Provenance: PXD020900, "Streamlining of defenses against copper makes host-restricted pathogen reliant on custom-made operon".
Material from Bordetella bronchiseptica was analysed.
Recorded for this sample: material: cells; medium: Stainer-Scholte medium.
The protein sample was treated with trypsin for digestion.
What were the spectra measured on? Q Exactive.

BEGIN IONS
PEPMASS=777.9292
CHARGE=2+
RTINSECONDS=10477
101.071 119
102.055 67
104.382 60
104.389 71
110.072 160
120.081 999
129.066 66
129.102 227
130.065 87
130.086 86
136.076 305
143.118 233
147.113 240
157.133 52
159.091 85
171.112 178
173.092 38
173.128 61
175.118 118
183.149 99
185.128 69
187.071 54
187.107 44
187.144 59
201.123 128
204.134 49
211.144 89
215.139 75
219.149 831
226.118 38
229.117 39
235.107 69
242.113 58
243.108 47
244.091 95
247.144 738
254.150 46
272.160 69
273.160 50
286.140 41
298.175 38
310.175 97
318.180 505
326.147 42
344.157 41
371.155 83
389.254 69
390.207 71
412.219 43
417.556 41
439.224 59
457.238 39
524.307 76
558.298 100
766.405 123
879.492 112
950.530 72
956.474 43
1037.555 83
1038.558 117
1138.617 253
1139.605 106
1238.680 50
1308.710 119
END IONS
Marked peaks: y1 +K = 147.113, y2 +Y = 310.175, y4 +TL = 524.307, y6 +NQ = 766.405, y7 +I = 879.492, y8 +A = 950.530, y9 +S = 1037.555, y10 +T = 1138.617, y12 +AV = 1308.710, b2 +FV = 247.144, b3 +A = 318.180, y1-H2O = 129.102, y1-NH3 = 130.086, a2 = 219.149, internal-VA-CO = 143.118, internal-AI-CO = 157.133, internal-VA = 171.112, internal-VT-CO = 173.128, internal-AI = 185.128, internal-TL-CO = 187.144, internal-VT = 201.123, internal-TL = 215.139, internal-NQ = 243.108, internal-AVT-H2O = 254.150, internal-AVT = 272.160, internal-NQT-H2O = 326.147, internal-NQT = 344.157, internal-INQT = 457.238, Imm-Q = 101.071, Imm-F = 120.081, Imm-Y = 136.076
Interpretation: FVAVTSAINQTLYK
Confidence: high
Formula: C72H115N17O21
Calculated monoisotopic mass: 1553.8453 Da
Mass error: -1.0 ppm
Cleavages seen: 10 of 13
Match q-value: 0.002
Organism: Bordetella bronchiseptica
Order not fixed by the main ion series: F1-V2, N9-Q10, T11-L12